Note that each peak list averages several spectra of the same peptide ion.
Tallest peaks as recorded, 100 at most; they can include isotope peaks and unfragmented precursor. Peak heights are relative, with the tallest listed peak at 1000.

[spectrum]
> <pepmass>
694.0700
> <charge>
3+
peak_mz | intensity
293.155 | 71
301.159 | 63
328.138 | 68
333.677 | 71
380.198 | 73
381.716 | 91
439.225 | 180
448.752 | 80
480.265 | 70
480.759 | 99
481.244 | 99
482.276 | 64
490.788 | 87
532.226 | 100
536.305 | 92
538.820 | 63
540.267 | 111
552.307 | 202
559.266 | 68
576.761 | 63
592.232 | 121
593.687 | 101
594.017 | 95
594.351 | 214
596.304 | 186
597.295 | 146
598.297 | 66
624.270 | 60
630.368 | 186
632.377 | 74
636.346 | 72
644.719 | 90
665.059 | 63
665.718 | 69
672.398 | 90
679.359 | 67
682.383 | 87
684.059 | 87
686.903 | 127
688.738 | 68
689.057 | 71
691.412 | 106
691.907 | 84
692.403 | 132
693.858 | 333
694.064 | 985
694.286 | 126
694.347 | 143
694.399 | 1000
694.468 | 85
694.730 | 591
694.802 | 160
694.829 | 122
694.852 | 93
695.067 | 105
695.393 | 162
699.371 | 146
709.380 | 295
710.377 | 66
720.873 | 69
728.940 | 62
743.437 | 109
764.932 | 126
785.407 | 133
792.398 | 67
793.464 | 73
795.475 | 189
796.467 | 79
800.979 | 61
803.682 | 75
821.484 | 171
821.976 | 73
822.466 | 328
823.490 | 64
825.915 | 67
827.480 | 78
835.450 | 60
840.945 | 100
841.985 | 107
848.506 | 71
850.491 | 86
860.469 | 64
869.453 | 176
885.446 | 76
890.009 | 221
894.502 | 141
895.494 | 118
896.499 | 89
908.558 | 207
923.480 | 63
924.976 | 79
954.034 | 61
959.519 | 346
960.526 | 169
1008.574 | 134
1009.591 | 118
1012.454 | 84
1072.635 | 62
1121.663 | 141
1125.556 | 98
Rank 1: STIHLFPVILHLLGSASFK
Est. probability: 99%
Mods: none | Elemental formula: C100H158N24O24 | Calculated mass: 2079.1881 Da | Backbone bonds with an ion: 12 of 18 | Stretches of unproven order: T2-I3, P7-V8, G14-A16, S17-K19
Identified fragments: 596.304 = y6+ | 709.380 = y7+ +L | 822.466 = y8+ +L | 959.519 = y9+ +H | 480.265 = y9++ | 691.412 = y13++ | 764.932 = y14++ +F | 821.484 = y15++ +L | 890.009 = y16++ +H | 665.059 = y18+++ +TI | 439.225 = b4+ | 552.307 = b5+ +L | 699.371 = b6+ +F | 895.494 = b8+ +PV | 1008.574 = b9+ +I | 1121.663 = b10+ +L | 850.491 = b16++ | 694.064 = parent+++ | 691.907 = y13++ isotope | 692.403 = y13++ 2nd isotope | 694.399 = parent+++ isotope | 694.730 = parent+++ 2nd isotope | 710.377 = y7+ isotope | 821.976 = y15++ isotope | 896.499 = b8+ isotope | 960.526 = y9+ isotope | 1009.591 = b9+ isotope

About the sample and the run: The sample derives from Zea mays. The fragmentation method was CID.